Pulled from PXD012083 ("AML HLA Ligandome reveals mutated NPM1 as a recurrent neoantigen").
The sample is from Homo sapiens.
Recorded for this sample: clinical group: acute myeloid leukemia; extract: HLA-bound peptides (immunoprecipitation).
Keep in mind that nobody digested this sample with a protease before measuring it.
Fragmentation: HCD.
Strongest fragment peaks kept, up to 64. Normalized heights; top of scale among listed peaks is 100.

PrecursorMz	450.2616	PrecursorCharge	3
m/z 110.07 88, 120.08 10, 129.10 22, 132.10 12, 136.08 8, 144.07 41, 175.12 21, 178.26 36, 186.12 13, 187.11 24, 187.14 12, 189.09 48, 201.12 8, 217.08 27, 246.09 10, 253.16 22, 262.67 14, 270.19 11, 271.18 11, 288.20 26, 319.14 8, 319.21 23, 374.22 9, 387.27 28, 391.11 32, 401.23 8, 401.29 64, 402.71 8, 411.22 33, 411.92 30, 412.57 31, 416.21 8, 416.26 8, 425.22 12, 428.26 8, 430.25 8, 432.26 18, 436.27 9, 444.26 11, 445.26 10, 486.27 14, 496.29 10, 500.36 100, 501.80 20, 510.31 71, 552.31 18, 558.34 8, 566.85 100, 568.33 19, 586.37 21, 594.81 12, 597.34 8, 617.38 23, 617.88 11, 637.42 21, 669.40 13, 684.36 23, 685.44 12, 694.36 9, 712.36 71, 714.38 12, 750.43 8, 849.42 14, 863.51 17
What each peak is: y(1) +L 132.10, y(2) +R 288.20, y(3) +L 401.29, y(4) +V 500.36, y(5) +H 637.42, y(5)++ 319.21, y(7) +PE 863.51, y(7)++ 432.26, y(8)++ +R 510.31, y(9)++ +I 566.85, y(10)+++ +T 411.92, b(2) +DT 217.08, b(4) +IR 486.27, b(6) +PE 712.36, b(7) +H 849.42, b(7)++ 425.22, y(2)-H2O 270.19, y(2)-NH3 271.18, y(8)-NH3++ 501.80, y(9)-NH3++ 558.34, b(6)-H2O 694.36, b(7)-H2O++ 416.21, a(2) 189.09, precursor-H2O+++ 444.26, internal IRPE 496.29, immonium H 110.07
First choice: DTIRPEHVLRL
Conf.: firm, 99%
Mods: none; Calculated monoisotopic mass: 1347.7623 Da; Error: +0.5 ppm; Share of listed intensity explained: 58%; Backbone bonds with an ion: 9 of 10; Protein match: Protein unc-119 homolog B (UNC119B, A6NIH7); Protein's organism: Homo sapiens; Neutral mass: 1347.763 Da